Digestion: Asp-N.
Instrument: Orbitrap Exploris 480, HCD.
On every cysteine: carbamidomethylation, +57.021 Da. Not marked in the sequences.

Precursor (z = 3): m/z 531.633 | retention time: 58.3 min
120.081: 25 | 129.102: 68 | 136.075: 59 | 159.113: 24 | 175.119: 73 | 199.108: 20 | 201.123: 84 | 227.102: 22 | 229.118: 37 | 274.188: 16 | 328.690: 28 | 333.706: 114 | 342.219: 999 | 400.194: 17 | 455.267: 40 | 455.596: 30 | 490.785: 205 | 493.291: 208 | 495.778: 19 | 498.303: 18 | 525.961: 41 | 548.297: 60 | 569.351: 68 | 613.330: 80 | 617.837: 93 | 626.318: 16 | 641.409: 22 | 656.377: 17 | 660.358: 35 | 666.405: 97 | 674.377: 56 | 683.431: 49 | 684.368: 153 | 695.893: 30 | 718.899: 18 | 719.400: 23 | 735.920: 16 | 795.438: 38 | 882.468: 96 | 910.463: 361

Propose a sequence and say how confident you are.
DLLRDAPEPGVRVR, very strong

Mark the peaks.
175.119 is y1, 199.108 is internal-PE-CO, 201.123 is a2, 227.102 is internal-PE, 229.118 is b2, 274.188 is y2, 333.706 is y6-NH3^2, 342.219 is y6^2, 455.267 is y8^2, 455.596 is y12^3, 490.785 is y9^2, 493.291 is y13^3, 498.303 is b4, 525.961 is parent-NH3^3, 548.297 is y10^2, 569.351 is y5-NH3, 613.330 is b5, 617.837 is y11-NH3^2, 656.377 is a6, 660.358 is b12^2, 666.405 is y6-NH3, 674.377 is y12-NH3^2, 683.431 is y6, 684.368 is b6, 882.468 is a8, 910.463 is b8